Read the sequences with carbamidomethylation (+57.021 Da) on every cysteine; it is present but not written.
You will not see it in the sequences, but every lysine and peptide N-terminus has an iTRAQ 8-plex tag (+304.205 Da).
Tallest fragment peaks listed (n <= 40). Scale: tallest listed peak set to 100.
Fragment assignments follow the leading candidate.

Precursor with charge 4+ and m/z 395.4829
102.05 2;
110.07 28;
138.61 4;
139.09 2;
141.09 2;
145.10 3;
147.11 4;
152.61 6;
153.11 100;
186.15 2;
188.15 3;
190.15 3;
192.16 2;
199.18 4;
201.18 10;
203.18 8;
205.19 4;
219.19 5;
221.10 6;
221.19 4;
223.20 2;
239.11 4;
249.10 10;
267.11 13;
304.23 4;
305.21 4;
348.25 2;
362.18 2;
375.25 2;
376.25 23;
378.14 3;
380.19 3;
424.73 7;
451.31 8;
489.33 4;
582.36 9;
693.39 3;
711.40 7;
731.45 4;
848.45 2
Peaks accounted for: y1 (451.31), y2 (582.36), y3 (711.40), y4 (848.45), y4++ (424.73), b1 (376.25), b2 (489.33), b4 (731.45), y3-H2O (693.39), a1 (348.25), immonium E (102.05), immonium H (110.07), cleaved tag (305.21)
Assignment: ALIEHEMK, 0.99
Chemical formula: C56[13C]14H119N17[15N]2O19S
Monoisotopic mass: 1577.9061 Da
Error: -2.3 ppm
Explained intensity: 33%
Cleavages seen: 6 of 7
Observed mass: 1577.902 Da
Order not shown by the fragments: I3-E4

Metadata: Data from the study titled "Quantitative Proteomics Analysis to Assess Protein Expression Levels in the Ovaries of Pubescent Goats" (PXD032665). The sample analysed here came from Capra hircus. Enzyme used for proteolysis: trypsin. Recorded on Q Exactive HF.